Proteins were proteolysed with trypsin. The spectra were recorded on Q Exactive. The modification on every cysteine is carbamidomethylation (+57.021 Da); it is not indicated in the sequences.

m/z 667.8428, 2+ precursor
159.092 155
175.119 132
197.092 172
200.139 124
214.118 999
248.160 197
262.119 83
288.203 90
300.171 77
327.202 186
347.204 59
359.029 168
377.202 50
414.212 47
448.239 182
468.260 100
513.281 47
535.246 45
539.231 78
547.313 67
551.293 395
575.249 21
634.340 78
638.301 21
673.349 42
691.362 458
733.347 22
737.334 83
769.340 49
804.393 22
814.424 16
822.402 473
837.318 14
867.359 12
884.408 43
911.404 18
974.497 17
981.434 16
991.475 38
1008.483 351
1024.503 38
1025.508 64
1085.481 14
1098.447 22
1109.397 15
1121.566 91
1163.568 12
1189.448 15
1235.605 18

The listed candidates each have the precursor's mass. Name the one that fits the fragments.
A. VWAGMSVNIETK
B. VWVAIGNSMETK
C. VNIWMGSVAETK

C; VNIWMGSVAETK.

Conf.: 99%
Peak labels: y2+ at 248.160, y3+ at 377.202, y4+ at 448.239, y5+ at 547.313, y6+ at 634.340, y7+ at 691.362, y8+ at 822.402, y9+ at 1008.483, y10+ at 1121.566, y11+ at 1235.605, b2+ at 214.118, b3+ at 327.202, b4+ at 513.281, y7-H2O+ at 673.349, y8-H2O+ at 804.393, b2-NH3+ at 197.092, internal-IW at 300.171, internal-NIW at 414.212, Imm-W at 159.092